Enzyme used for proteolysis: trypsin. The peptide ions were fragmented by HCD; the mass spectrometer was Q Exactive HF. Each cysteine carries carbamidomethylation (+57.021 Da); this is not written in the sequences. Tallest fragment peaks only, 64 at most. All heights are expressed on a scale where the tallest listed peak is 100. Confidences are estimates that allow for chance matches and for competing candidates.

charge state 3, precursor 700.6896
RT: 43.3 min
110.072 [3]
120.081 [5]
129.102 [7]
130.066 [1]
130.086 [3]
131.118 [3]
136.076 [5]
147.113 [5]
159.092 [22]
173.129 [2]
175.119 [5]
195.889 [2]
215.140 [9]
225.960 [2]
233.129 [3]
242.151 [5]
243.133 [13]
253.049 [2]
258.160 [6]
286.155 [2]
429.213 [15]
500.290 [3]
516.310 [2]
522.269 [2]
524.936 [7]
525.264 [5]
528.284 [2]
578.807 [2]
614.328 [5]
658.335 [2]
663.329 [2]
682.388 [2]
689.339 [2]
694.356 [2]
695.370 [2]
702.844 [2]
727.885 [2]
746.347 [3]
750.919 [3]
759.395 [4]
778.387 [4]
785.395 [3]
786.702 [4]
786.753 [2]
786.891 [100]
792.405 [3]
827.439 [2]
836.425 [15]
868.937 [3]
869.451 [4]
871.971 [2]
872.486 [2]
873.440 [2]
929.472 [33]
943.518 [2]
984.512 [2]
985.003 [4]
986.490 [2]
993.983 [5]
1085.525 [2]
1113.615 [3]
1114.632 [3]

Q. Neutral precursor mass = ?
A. Mass (neutral) 2099.047 Da, computed as (m/z − 1.00728) × 3.

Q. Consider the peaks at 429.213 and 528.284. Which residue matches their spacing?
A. Peak-to-peak difference 99.071; matches valine (V), residue mass 99.068.

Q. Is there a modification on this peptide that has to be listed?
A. No, none.

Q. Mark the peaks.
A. 136.076: immonium Y, 159.092: immonium W, 175.119: y1, 215.140: a2, 243.133: b2, 286.155: y2-H2O, 429.213: b3, 500.290: a4, 528.284: b4, 702.844: y11^2, 746.347: y6, 778.387: y13-NH3^2, 786.891: y13^2, 836.425: y14^2, 929.472: y15^2, 993.983: y16^2, 1085.525: y9

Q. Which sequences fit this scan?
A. LEWVPAYRPLEGEQQER 99%

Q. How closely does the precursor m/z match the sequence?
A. From the calculated m/z, 700.6885, an error of +1.6 ppm follows.

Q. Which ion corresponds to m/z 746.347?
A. m/z 746.347 = y6; the last 6 residues (GEQQER), charge 1+.

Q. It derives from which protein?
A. HTH OST-type domain-containing protein (SMAX5B_020075, A0A2U9CKY7), residues 2156 to 2172 (not unique: other genes encoding it, 1).

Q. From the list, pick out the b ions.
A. b2, b3 and b4.